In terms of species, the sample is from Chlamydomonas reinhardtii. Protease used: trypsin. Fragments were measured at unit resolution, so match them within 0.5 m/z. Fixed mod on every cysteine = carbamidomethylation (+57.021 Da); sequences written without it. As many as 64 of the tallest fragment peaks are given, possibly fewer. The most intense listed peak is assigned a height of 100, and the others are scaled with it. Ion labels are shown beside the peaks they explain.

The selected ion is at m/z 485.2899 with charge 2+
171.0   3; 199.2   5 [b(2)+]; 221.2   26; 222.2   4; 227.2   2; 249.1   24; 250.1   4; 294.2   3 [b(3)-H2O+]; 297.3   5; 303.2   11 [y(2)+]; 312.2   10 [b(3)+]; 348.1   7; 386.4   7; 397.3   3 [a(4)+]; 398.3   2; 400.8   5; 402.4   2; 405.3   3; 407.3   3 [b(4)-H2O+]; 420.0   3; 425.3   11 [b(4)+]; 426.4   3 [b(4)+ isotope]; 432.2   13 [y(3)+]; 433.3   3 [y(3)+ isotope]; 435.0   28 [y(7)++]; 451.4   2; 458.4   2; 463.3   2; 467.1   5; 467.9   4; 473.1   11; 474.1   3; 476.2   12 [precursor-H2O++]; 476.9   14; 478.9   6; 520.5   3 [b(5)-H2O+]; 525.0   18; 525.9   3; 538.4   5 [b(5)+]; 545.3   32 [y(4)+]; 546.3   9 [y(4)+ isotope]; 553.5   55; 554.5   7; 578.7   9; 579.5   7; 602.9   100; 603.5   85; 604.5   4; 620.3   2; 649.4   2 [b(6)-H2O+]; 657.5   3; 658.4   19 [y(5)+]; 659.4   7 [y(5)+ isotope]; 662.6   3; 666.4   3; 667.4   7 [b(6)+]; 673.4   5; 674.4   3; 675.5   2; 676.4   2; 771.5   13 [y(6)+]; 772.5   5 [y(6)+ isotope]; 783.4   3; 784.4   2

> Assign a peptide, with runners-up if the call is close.
TPLLLEQR (confidence 99%)

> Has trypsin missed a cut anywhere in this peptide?
Zero missed sites.

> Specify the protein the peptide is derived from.
Transcription initiation factor IIF subunit alpha (CHLRE_06g288350v5, A0A2K3DQ55), residues 102 to 109.